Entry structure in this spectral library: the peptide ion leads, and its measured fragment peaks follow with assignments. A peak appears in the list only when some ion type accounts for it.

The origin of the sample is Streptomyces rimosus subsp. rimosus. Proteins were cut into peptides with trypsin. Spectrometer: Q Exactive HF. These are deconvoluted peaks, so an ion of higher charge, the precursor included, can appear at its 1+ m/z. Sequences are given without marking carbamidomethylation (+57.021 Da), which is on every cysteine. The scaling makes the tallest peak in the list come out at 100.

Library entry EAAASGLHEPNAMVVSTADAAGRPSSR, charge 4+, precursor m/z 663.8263
183.077 5 b2-H2O+
201.087 8 b2+
203.085 7 internal-AM
254.113 7 b3-H2O+
258.146 5 internal-SGL
267.110 4 internal-HE
272.124 4 b3+
325.152 5 b4-H2O+
446.238 7 y4+
642.336 5 y6-NH3+
719.353 8 b8-H2O+
801.436 35 y8+
848.392 14 b9-H2O+
916.465 4 y9+
987.503 7 y10+
1027.012 5 y20++
1059.488 10 b11-H2O+
1088.547 16 y11+
1130.527 37 b12-H2O+
1148.544 10 b12+
1175.581 77 y12+
1256.635 7 y13-H2O+
1261.569 11 b13-H2O+
1274.648 100 y13+
1373.718 59 y14+
1504.759 21 y15+
1575.801 10 y16+
1786.892 66 y18+
1915.938 18 y19+
2310.135 8 y23+
2381.177 10 y24+
2452.211 19 y25+
Assignment confidence: confident